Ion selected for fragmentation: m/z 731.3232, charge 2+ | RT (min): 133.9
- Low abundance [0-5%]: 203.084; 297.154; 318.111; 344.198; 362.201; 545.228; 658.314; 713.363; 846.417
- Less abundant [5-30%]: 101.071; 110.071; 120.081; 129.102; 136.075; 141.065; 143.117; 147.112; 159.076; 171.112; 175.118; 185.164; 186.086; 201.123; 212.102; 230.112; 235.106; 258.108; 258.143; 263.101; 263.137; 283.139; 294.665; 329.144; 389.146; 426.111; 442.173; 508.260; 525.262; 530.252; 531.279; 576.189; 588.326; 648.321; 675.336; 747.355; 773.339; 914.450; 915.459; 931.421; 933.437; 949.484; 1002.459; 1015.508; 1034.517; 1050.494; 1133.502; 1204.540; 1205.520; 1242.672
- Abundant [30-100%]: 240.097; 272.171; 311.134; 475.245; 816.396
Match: E[Carbamidomethyl]AAMADPANFDPR, tentative, 50% or [Carbamidomethyl]-EAAMADPANFDPR, doubtful, 10%
The peaks do not settle the modification site.
Measured neutral mass: 1460.632 Da
Labelled peaks under the best match: 272.171: y2; 311.134: b3-H2O; 816.396: y7; 240.097: b2-H2O; 1002.459: y9; 931.421: y8; 175.118: y1; 442.173: b4-H2O; 1133.502: y10; 1204.540: y11; 230.112: a2; 329.144: b3; 159.076: a1; 120.081: imm. F; 235.106: internal FD-CO; 186.086: internal AN; 263.101: internal FD; 258.108: b2; 283.139: internal PAN; 389.146: internal AMAD; 203.084: internal AM; 318.111: internal MAD

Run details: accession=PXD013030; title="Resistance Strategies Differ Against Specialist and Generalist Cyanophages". Conditions of this sample: organism: Synechococcus; treatment: cyanophage infection. Digestion was done with trypsin. These are HCD spectra acquired on Q Exactive.